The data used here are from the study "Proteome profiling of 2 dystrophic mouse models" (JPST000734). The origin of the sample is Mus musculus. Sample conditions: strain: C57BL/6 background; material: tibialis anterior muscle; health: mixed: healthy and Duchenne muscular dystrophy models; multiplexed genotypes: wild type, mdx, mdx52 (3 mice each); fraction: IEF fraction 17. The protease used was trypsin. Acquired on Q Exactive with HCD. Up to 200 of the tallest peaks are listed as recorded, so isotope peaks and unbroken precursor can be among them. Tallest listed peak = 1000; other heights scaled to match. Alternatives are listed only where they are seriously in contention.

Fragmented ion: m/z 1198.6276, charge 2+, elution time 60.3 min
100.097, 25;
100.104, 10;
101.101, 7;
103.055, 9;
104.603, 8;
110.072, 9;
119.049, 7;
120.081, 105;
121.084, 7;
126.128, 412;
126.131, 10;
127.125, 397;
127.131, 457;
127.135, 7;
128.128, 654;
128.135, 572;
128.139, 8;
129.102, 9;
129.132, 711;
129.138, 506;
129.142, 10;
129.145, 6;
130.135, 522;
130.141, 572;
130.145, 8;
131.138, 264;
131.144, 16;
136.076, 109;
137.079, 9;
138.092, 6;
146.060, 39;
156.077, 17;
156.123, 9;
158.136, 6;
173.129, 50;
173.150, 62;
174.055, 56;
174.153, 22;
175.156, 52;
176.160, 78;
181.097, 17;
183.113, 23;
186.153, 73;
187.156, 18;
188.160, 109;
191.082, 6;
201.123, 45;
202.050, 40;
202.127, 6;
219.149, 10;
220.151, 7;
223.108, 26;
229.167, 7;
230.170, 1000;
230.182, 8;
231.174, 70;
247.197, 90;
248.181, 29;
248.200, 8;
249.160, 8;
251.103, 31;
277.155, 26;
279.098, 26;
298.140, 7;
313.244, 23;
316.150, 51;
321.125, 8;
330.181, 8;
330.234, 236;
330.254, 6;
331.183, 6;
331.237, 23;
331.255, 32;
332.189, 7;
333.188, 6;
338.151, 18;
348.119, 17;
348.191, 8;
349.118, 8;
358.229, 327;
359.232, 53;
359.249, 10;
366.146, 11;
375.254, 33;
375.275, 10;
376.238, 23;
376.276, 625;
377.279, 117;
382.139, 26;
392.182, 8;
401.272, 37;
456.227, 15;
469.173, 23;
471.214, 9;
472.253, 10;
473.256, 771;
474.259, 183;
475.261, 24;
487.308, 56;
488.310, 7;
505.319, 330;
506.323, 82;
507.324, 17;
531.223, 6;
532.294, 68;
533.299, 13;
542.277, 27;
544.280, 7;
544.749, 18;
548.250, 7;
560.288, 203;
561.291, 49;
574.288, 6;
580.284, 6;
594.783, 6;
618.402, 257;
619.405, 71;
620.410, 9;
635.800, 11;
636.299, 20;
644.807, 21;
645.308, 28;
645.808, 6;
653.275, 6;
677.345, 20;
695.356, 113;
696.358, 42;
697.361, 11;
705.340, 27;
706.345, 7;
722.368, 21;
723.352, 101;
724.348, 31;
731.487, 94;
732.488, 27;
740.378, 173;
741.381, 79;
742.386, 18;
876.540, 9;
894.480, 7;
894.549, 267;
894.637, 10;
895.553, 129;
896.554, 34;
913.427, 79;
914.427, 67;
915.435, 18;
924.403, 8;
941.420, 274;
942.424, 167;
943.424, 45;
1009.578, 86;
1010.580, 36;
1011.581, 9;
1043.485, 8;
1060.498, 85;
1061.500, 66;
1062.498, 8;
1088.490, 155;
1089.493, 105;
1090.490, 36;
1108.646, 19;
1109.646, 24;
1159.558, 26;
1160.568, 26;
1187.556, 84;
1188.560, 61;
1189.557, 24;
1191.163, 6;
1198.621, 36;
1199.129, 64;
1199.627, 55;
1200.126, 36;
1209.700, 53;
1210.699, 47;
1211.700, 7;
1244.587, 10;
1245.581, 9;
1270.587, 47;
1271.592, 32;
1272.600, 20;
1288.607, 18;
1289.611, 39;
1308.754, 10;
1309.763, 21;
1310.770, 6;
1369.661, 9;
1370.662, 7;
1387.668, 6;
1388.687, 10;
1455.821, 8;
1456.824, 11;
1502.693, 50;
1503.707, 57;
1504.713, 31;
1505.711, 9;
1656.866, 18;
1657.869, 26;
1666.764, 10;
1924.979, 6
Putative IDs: {"[TMT6plex]-QDSYW[Dioxidation]FVTVDYLLEK[TMT6plex]": "high, 90%"}
Formula: C107[13C]8H168N20[15N]2O33
Calculated mass: 2395.2353 Da
Precursor error: +2.2 ppm
Matched intensity: 89%
Cleavages seen: 14 of 14
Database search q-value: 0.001
Residues the ladder does not order: none
Explained peaks: tag ion = 230.170 | b2 = 473.256 | reporter ion = 129.132 | reporter ion = 128.128 | y1 = 376.276 | reporter ion = 130.141 | reporter ion = 128.135 | reporter ion = 130.135 | reporter ion = 129.138 | reporter ion = 127.131 | reporter ion = 126.128 | reporter ion = 127.125 | y2 = 505.319 | b1 = 358.229 | b5 = 941.420 | y5 = 894.549 | reporter ion = 131.138 | y3 = 618.402 | a1 = 330.234 | b3 = 560.288 | b2 isotope = 474.259 | b5 isotope = 942.424 | b6 = 1088.490 | y5 isotope = 895.553 | y1 isotope = 377.279 | a4 = 695.356 | Imm-Y = 136.076 | b6 isotope = 1089.493 | Imm-F = 120.081 | b4 = 723.352 | y4 = 731.487 | y6 = 1009.578 | a6 = 1060.498 | b7 = 1187.556 | y2 isotope = 506.323 | a5 = 913.427 | y3 isotope = 619.405 | tag ion isotope = 231.174 | a3 = 532.294 | a5 isotope = 914.427 | a6 isotope = 1061.500 | precursor^2+ isotope = 1199.129 | b7 isotope = 1188.560 | b10 isotope = 1503.707 | y2-18 = 487.308 | precursor^2+ 2nd isotope = 1199.627 | y8 = 1209.700 | b1 isotope = 359.232 | int(TVD) = 316.150 | int(VT-28) = 173.129 | b10 = 1502.693 | b3 isotope = 561.291 | b8-18 = 1270.587 | y8 isotope = 1210.699 | b5 2nd isotope = 943.424 | int(VT) = 201.123 | a4 isotope = 696.358 | precursor^2+ = 1198.621 | y6 isotope = 1010.580 | b6 2nd isotope = 1090.490 | precursor^2+ 3rd isotope = 1200.126 | y5 2nd isotope = 896.554 | b8-18 isotope = 1271.592 | int(SY) = 251.103 | b10 2nd isotope = 1504.713 | y4 isotope = 732.488 | b3-18 = 542.277 | b4-18 = 705.340 | y11-17 isotope = 1657.869 | int(SY-28) = 223.108 | int(YL) = 277.155 | a7 = 1159.558 | int(DY) = 279.098 | int(YW[Dioxidation]) = 382.139 | a7 isotope = 1160.568 | y7 isotope = 1109.646 | b7 2nd isotope = 1189.557 | b2 2nd isotope = 475.261 | a1 isotope = 331.237 | int(SYW[Dioxidation]) = 469.173 | int(VT-18) = 183.113 | b8-18 2nd isotope = 1272.600 | y7 = 1108.646 | y11-17 = 1656.866 | a5 2nd isotope = 915.435 | b8 = 1288.607 | int(W[Dioxidation]F-28) = 338.151 | y2 2nd isotope = 507.324 | reporter ion = 131.144 | b2-17 = 456.227 | a3 isotope = 533.299 | y10 isotope = 1456.824 | int(W[Dioxidation]F) = 366.146 | a4 2nd isotope = 697.361 | y9 = 1308.754 | reporter ion = 126.131 | reporter ion = 129.142 | y1-17 = 359.249 | y5-18 = 876.540 | b9-18 = 1369.661 | y3 2nd isotope = 620.410 | Imm-Y isotope = 137.079 | y6 2nd isotope = 1011.581 | b10 3rd isotope = 1505.711 | y10 = 1455.821 | a6 2nd isotope = 1062.498 | reporter ion = 130.145 | reporter ion = 128.139 | int(FVT) = 348.191 | int(DYL) = 392.182 | b5-17 = 924.403 | int(FVT-18) = 330.181 | int(YL-28) = 249.160 | y8 2nd isotope = 1211.700 | reporter ion = 127.135 | b4-18 isotope = 706.345 | Imm-F isotope = 121.084 | y2-18 isotope = 488.310 | int(TVD-18) = 298.140 | b9-18 isotope = 1370.662 | int(VT) isotope = 202.127 | b9 = 1387.668 | reporter ion = 129.145